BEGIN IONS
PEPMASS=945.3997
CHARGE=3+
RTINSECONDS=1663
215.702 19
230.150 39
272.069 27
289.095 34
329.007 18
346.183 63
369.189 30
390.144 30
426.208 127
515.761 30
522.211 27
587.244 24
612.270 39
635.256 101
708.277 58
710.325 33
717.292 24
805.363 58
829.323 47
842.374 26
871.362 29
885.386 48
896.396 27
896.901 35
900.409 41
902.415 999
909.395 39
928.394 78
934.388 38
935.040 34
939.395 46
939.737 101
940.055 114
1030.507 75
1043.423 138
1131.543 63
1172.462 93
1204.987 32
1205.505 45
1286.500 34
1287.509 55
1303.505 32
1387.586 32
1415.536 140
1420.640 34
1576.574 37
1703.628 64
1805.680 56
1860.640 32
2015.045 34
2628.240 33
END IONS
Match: [Carbamidomethyl]-RPDGEGC[Carbamidomethyl]VDENEC[Carbamidomethyl]QTKPGIC[Carbamidomethyl]ENGR
Assignment confidence: fair, 80%
Not ruled out: RPDGE[Carbamidomethyl]GC[Carbamidomethyl]VDENEC[Carbamidomethyl]QTKPGIC[Carbamidomethyl]ENGR (speculative, 10%)
These differ only in where the modification sits.
Precursor neutral mass: 2833.177 Da
Assigned peaks for the first candidate:
230.150,internal-TK
289.095,internal-C[Carbamidomethyl]Q
346.183,y3
390.144,internal-C[Carbamidomethyl]QT
426.208,b3
515.761,y9(2+)
522.211,b9(2+)
612.270,b5
635.256,y5
708.277,b12(2+)
710.325,y12(2+)
805.363,y7
829.323,b7
885.386,y8-NH3
896.396,y15(2+)
896.901,y15(2+) M+1
902.415,y8
928.394,b8
939.395,precursor-H2O(3+)
939.737,precursor-NH3(3+)
1030.507,y9
1043.423,b9
1131.543,y10
1172.462,b10
1204.987,y21(2+)
1286.500,b11
1415.536,b12
1703.628,b14

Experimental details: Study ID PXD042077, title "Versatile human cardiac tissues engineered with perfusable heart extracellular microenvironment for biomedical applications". The sample material stems from Sus scrofa domesticus. Recorded for this sample: material: decellularized heart extracellular matrix hydrogel. The proteins had been digested by trypsin. Fragmentation was carried out by HCD, with Q Exactive HF as the instrument.